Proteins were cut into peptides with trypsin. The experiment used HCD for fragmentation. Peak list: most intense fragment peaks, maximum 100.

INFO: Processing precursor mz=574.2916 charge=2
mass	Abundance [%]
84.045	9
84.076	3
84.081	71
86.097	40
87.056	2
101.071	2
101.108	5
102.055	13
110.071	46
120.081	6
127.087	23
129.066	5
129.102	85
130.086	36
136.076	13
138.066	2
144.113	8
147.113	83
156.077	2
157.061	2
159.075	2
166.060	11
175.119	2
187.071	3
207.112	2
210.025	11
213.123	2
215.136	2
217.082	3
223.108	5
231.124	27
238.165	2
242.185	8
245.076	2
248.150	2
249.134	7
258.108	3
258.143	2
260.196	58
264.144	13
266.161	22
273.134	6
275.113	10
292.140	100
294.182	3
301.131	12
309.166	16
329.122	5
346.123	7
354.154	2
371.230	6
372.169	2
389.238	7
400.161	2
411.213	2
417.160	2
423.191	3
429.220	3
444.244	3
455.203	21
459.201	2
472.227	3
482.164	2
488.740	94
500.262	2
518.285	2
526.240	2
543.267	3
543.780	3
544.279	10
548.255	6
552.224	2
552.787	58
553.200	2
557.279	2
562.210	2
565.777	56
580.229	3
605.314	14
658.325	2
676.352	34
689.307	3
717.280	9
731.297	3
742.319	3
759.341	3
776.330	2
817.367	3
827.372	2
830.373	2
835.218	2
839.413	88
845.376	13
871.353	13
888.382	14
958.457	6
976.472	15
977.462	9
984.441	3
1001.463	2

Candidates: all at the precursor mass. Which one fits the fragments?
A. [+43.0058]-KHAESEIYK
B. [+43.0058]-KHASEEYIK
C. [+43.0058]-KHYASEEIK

(C)

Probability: 99%
Assigned peaks: 84.045 imm E-H2O, 84.081 imm K-NH3, 86.097 imm L/I, 101.108 imm K, 102.055 imm E, 110.071 imm H, 129.102 y_1-H2O+, 130.086 y_1-NH3+, 136.076 imm Y, 144.113 a_1+, 147.113 y_1+, 159.075 AS internal, 217.082 SE internal, 242.185 y_2-H2O+, 260.196 y_2+, 273.134 HY-CO internal, 292.140 b_2-NH3+, 301.131 HY internal, 309.166 b_2+, 346.123 SEE internal, 371.230 y_3-H2O+, 372.169 HYA internal, 389.238 y_3+, 417.160 ASEE internal, 455.203 b_3-NH3+, 459.201 HYAS internal, 472.227 b_3+, 488.740 y_8++, 518.285 y_4+, 526.240 b_4-NH3+, 543.267 b_4+, 565.777 precursor-NH3++, 605.314 y_5+, 676.352 y_6+, 742.319 b_6-NH3+, 759.341 b_6+, 839.413 y_7+, 871.353 b_7-NH3+, 888.382 b_7+, 958.457 y_8-H2O+, 976.472 y_8+, 984.441 b_8-NH3+, 1001.463 b_8+